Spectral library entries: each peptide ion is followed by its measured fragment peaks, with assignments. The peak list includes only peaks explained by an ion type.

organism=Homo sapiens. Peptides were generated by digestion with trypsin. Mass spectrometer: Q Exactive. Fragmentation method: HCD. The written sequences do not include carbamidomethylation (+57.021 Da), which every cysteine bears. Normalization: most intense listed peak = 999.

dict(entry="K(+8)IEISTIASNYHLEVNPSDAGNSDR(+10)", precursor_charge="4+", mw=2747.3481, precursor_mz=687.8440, masses=np.array([744.313, 558.250, 629.286, 185.127, 110.072, 804.428, 243.134, 282.107, 910.985, 831.343, 136.076, 215.139, 464.702, 300.119, 501.228, 853.961, 680.407, 683.366, 928.394, 793.491, 387.185, 185.092, 379.243, 492.327, 739.909, 250.200, 159.076, 1228.669, 197.128]), heights=np.array([999, 876, 777, 503, 458, 376, 344, 290, 277, 275, 272, 257, 236, 233, 212, 210, 186, 176, 169, 153, 139, 138, 131, 117, 113, 96, 91, 88, 84]), ann=["y7", "y5", "y6", "y1", "H immonium", "b14^2+", "internal-IE", "internal-PSD-18", "b16^2+", "y8", "Y immonium", "internal-TI", "y9^2+", "internal-PSD", "y4", "b15^2+", "b6", "b12^2+", "y9", "b7", "y3", "y3-18^2+", "b3", "b4", "b13^2+", "b2", "internal-AS", "b11", "internal-TI-18"])
How sure: 99%

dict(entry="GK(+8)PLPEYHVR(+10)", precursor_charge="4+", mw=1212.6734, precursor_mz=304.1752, masses=np.array([110.071, 584.315, 185.127, 713.357, 199.107, 284.194, 421.253, 136.075, 211.129, 194.137, 227.102, 301.128, 348.177, 274.163, 430.171, 412.160, 405.708, 291.189, 177.111, 209.139, 695.343, 292.661, 237.134, 270.808, 387.246, 400.196, 273.181, 102.055, 273.134, 404.274]), heights=np.array([999, 990, 835, 808, 721, 690, 654, 608, 488, 452, 380, 366, 360, 271, 234, 227, 210, 186, 182, 168, 157, 149, 148, 114, 105, 94, 93, 78, 73, 67]), ann=["H immonium", "y4", "y1", "y5", "internal-PE-28", "y2", "y3", "Y immonium", "y3^2+", "b2", "internal-PE", "internal-YH", "y5-18^2+", "b3-17", "internal-EYH", "internal-EYH-18", "y6^2+", "b3", "b2-17", "internal-HV-28", "y5-18", "y4^2+", "internal-HV", "y6^3+", "b4-17", "internal-YHV", "b3-18", "E immonium", "internal-YH-28", "b4"])
How sure: 98%